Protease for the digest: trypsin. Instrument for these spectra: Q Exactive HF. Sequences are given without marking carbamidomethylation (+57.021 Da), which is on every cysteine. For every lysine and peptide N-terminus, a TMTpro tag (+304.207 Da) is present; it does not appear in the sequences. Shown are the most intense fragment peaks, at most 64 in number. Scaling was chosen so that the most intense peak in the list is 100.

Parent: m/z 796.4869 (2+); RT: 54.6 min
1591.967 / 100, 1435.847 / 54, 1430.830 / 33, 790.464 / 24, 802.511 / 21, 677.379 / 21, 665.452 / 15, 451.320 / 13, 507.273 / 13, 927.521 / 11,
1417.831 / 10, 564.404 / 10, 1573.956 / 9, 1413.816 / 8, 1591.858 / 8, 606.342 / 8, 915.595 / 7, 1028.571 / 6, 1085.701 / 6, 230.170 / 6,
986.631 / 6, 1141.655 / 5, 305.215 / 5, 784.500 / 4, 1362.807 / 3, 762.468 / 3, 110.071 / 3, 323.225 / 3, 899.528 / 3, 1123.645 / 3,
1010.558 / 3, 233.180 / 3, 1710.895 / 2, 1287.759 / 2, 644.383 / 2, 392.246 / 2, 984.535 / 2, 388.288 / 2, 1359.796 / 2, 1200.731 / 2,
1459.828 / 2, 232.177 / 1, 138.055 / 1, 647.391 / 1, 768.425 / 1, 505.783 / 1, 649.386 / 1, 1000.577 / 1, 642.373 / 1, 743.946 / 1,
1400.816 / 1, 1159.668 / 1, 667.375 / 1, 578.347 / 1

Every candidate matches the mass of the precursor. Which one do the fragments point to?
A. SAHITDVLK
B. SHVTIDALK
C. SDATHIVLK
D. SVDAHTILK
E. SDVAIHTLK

Option: E; peptide: SDVAIHTLK.

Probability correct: 0.99
Peaks accounted for: 1591.967 [p]; 790.464 [b5]; 802.511 [y4]; 677.379 [b4]; 665.452 [y3]; 451.320 [y1]; 507.273 [b2]; 927.521 [b6]; 564.404 [y2]; 606.342 [b3]; 915.595 [y5]; 1028.571 [b7]; 1085.701 [y7]; 986.631 [y6]; 1141.655 [b8]; 305.215 [cleaved tag]; 784.500 [y4-H2O]; 762.468 [a5]; 110.071 [immonium H]; 899.528 [a6]; 1123.645 [b8-H2O]; 1010.558 [b7-H2O]; 392.246 [b1]; 1200.731 [y8]; 505.783 [b7-H2O 2+]; 649.386 [a4]; 1000.577 [a7]; 578.347 [a3]